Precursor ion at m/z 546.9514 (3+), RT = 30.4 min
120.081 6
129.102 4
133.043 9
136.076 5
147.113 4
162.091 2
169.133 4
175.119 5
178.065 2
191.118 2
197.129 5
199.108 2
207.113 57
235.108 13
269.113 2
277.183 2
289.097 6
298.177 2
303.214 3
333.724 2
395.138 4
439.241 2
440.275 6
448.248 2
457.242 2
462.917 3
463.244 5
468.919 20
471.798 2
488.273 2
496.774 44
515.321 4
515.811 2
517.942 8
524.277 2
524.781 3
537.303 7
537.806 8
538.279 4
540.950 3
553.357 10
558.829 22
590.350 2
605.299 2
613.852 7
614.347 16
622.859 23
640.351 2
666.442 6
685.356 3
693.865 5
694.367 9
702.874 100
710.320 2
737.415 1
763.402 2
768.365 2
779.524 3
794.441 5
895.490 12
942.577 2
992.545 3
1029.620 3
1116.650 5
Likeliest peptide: SFC(+57.02)QSSYLILHKR (prob. 99%)
Modified residues: carbamidomethylation on C3; Molecular formula: C73H115N21O20S; Precursor mass error: -1.5 ppm; Explained intensity: 70%; Bond coverage: 12 of 12; Precursor neutral mass: 1637.832 Da; Order not shown by the fragments: none
Explained peaks:
120.081 6 immonium F
129.102 4 unassigned
133.043 9 immonium C(cam)
136.076 5 immonium Y
147.113 4 unassigned
162.091 2 unassigned
169.133 4 unassigned
175.119 5 y1
178.065 2 unassigned
191.118 2 unassigned
197.129 5 unassigned
199.108 2 unassigned
207.113 57 a2
235.108 13 b2
269.113 2 unassigned
277.183 2 y4++
289.097 6 internal C(+57.02)Q
298.177 2 unassigned
303.214 3 y2
333.724 2 y5++
395.138 4 b3
439.241 2 unassigned
440.275 6 y3
448.248 2 unassigned
457.242 2 unassigned
462.917 3 unassigned
463.244 5 unassigned
468.919 20 y11+++
471.798 2 y7++
488.273 2 unassigned
496.774 44 unassigned
515.321 4 unassigned
515.811 2 unassigned
517.942 8 y12+++
524.277 2 unassigned
524.781 3 unassigned
537.303 7 unassigned
537.806 8 unassigned
538.279 4 unassigned
540.950 3 precursor-H2O+++
553.357 10 y4
558.829 22 y9++
590.350 2 unassigned
605.299 2 unassigned
613.852 7 y10-H2O++
614.347 16 y10-NH3++
622.859 23 y10++
640.351 2 unassigned
666.442 6 y5
685.356 3 unassigned
693.865 5 y11-H2O++
694.367 9 y11-NH3++
702.874 100 y11++
710.320 2 unassigned
737.415 1 unassigned
763.402 2 unassigned
768.365 2 unassigned
779.524 3 y6
794.441 5 unassigned
895.490 12 unassigned
942.577 2 unassigned
992.545 3 unassigned
1029.620 3 y8
1116.650 5 y9

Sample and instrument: Experimental condition: run type: standard. Fragmentation type: HCD. Source: synthetic peptides.